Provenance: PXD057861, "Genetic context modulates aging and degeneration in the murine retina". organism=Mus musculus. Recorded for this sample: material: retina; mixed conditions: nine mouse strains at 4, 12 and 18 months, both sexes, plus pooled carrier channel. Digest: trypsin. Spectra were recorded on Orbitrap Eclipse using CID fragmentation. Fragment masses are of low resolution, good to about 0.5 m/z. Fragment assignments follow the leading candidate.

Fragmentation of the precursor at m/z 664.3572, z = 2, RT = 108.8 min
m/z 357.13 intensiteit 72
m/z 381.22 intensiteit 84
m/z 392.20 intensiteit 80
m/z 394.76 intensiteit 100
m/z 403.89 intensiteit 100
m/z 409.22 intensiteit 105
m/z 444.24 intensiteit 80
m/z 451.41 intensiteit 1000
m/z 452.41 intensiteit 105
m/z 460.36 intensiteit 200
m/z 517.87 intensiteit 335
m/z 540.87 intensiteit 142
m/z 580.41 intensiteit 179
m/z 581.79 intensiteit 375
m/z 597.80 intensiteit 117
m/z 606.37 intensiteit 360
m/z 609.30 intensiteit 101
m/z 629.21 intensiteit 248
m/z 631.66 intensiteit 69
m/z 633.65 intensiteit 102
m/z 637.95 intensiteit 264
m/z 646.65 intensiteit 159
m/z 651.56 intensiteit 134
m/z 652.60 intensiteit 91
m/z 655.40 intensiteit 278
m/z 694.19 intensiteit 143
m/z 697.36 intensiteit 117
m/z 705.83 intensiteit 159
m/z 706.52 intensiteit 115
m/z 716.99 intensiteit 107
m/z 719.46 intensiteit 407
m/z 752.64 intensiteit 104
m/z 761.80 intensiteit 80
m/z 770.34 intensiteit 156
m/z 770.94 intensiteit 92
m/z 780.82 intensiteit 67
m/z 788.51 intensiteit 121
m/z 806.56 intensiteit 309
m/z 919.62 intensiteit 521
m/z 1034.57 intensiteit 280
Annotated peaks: 919.62 = b6 | 719.46 = b4 | 606.37 = b3 | 806.56 = b5 | 1034.57 = b7 | 655.40 = prec-18^2+ | 788.51 = b5-18 | 409.22 = y3 | 609.30 = y5 | 392.20 = y3-17
Call: (tmtpro)-TAELSLDQF, high
Chemical formula: C53[13C]7H95N11[15N]2O20
Share of listed intensity explained: 33%
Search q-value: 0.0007
Organism: Mus musculus
Cleavage: one end was not made by the enzyme
Stretches of unproven order: T1-E3, Q8-F9